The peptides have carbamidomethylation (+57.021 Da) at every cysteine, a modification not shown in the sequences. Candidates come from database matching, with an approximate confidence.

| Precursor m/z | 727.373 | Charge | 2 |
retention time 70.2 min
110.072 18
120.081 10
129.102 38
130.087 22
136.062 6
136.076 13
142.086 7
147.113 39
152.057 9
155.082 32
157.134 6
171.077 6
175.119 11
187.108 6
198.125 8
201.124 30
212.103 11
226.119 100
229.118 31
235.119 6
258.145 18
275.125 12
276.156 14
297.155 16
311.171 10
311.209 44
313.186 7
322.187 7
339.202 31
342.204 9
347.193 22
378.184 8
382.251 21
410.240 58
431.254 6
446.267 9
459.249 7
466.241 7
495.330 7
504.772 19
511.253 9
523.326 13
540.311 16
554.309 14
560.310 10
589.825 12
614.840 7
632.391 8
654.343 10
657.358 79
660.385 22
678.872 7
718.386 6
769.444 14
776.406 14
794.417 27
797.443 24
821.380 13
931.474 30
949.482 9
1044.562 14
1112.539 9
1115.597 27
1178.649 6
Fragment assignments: y1 = 147.113; y3 = 378.184; y7 = 821.380; y8 = 949.482; y9 = 1112.539; b2 = 229.118; b3 = 342.204; y1-H2O = 129.102; y1-NH3 = 130.087; y8-H2O = 931.474; y8-H2O++ = 466.241; a2 = 201.124; imm Y = 136.076
Sequence: DILYKNTLDCAK
Probability correct: 0.99
Alternative assignments: none found
Molecular formula: C63H104N16O21S
Protein match: ADP/ATP translocase (ant-1.1, O45865)
Taxon: Caenorhabditis elegans
Observed mass: 1452.731 Da
Stretches of unproven order: D1-I2, N6-D9, C10-A11

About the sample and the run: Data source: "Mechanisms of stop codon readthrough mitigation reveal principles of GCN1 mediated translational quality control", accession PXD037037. Species in the dataset: Caenorhabditis elegans and Homo sapiens. Cleavage enzyme: trypsin. Note that the data were acquired on Q Exactive HF with HCD fragmentation.